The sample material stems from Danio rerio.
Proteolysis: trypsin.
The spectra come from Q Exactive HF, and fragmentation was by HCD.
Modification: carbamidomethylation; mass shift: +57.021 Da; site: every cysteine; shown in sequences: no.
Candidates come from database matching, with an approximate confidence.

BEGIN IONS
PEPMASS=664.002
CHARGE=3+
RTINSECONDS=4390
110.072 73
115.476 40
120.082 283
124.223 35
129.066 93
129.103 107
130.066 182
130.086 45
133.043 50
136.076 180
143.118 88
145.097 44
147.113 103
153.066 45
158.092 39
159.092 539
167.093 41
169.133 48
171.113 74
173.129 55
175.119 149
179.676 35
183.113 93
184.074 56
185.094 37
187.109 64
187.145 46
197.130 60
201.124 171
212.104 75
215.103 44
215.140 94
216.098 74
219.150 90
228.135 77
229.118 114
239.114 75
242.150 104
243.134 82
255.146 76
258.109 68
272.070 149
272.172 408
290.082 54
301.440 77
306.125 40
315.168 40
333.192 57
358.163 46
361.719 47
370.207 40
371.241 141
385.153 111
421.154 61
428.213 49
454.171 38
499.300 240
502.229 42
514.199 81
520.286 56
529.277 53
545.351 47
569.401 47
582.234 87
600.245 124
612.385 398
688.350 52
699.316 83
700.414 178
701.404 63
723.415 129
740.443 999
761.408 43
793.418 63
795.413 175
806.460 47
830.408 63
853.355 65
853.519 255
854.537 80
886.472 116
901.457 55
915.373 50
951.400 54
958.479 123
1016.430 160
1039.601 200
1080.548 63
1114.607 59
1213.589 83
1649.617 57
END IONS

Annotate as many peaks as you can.
y_6 (740.443), Imm-W (159.092), y_2 (272.172), y_5 (612.385), y_7 (853.519), y_4 (499.300), y_8 (1039.601), int(TV) (201.124), b_2-H2O (272.070), y_1 (175.119), y_3 (371.241), y_6-NH3 (723.415), b_5-H2O (600.245), b_3-H2O (385.153), int(IQ) (242.150), int(TV-H2O) (183.113), b_6-H2O (699.316), int(LN) (228.135), y_2-NH3 (255.146), int(NT) (216.098), int(VS) (187.109), int(SM[Oxidation]W) (421.154), int(VP) (197.130), int(TV-CO) (173.129), b_2 (290.082), b_8 (951.400), Imm-C(cam) (133.043), int(VP-CO) (169.133), int(NTV) (315.168), int(QLQ) (370.207), y_1-NH3 (158.092)

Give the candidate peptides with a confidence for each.
ECLNTVSM[Oxidation]WIQLQVPR - high

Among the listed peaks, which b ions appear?
b2 and b8.

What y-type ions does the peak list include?
y1, y2, y3, y4, y5, y6, y7 and y8.

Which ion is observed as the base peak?
m/z 740.443: y_6, the last 6 residues (QLQVPR), charge 1+.